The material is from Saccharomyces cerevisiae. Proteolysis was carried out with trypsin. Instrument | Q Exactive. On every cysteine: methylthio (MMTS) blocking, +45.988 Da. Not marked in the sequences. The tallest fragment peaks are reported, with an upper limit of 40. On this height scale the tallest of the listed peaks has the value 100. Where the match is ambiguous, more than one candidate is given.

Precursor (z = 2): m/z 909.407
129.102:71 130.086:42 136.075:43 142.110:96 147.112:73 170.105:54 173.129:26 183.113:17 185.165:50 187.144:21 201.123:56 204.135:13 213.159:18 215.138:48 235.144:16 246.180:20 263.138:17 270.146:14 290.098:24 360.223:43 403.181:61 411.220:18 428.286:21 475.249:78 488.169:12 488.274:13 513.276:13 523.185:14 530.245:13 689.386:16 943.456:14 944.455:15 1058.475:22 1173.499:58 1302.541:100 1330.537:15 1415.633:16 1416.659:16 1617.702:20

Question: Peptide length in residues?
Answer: 15 residues in total.

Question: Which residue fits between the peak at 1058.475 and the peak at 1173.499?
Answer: Between the peaks lies a gap of 115.024, matching aspartate (D), for which the residue mass is 115.027.

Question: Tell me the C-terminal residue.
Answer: The residue is lysine (K).

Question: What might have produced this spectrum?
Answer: ISSDIEDDFEQQYTK
Confidence: 99%
Lower-ranked matches: nothing close

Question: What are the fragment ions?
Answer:
y1-H2O 129.102
y1-NH3 130.086
immonium Y 136.075
y1 147.112
a2 173.129
b2-H2O 183.113
b2 201.123
b3-H2O 270.146
SSD internal 290.098
b4 403.181
y3 411.220
y7 943.456
y7 M+1 944.455
y8 1058.475
y9 1173.499
y10 1302.541
y11 1415.633
y13 1617.702

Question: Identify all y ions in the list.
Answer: y1, y3, y7, y8, y9, y10, y11 and y13.